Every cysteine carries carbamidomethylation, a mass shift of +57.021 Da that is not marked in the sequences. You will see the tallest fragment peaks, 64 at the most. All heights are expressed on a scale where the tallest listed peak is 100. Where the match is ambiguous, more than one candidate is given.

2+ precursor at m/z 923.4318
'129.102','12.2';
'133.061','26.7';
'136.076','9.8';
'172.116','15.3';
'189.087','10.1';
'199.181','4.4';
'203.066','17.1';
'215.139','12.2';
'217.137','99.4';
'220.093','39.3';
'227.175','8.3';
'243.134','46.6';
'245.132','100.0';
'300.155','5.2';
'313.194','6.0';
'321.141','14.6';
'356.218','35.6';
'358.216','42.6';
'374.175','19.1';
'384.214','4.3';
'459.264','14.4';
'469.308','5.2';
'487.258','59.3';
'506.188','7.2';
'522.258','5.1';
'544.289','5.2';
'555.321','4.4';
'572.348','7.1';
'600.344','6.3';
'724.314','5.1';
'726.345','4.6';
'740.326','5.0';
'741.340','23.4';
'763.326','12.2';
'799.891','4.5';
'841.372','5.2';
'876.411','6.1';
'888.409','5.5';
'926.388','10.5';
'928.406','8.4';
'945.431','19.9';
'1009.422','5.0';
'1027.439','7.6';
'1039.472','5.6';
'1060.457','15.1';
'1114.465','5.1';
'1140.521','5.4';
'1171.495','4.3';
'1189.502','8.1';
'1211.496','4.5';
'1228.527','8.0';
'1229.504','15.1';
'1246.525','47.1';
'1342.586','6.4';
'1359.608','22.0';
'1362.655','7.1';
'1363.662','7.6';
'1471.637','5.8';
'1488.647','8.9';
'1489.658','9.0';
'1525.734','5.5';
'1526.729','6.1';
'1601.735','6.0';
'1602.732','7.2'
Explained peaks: 133.061 y1, 136.076 imm(Y), 189.087 int. TS, 199.181 int. IL-CO, 203.066 y2-NH3, 215.139 int. LE-CO, 217.137 a2, 220.093 y2, 227.175 int. IL, 243.134 int. LE, 245.132 b2, 300.155 int. ELG, 321.141 y3, 356.218 int. ILE, 358.216 b3, 459.264 a4, 487.258 b4, 522.258 int. KEYT, 572.348 a5, 600.344 b5, 724.314 y6-NH3, 741.340 y6, 888.409 y7, 928.406 y8-NH3, 945.431 y8, 1060.457 y9, 1171.495 y10-H2O, 1189.502 y10, 1229.504 y11-NH3, 1246.525 y11, 1342.586 y12-NH3, 1359.608 y12, 1362.655 b12, 1363.662 b12 13C, 1488.647 y13, 1489.658 y13 13C, 1525.734 b13, 1526.729 b13 13C, 1601.735 y14, 1602.732 y14 13C
Leading candidate: MILELGEDGFKEYTSN (confidence 99%)
Modified residues: none
Chemical formula: C81H124N18O29S
Monoisotopic mass: 1844.8502 Da
Mass error: -0.6 ppm
Matched intensity: 82%
Protein: Mitochondrial genome maintenance exonuclease 1 (MGME1, Q9BQP7)
Taxon: Homo sapiens
Precursor neutral mass: 1844.849 Da
Residues whose order the peaks leave open: M1-I2, K11-E12

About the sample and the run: The sample was prepared from Homo sapiens. Note that fragmentation was by HCD.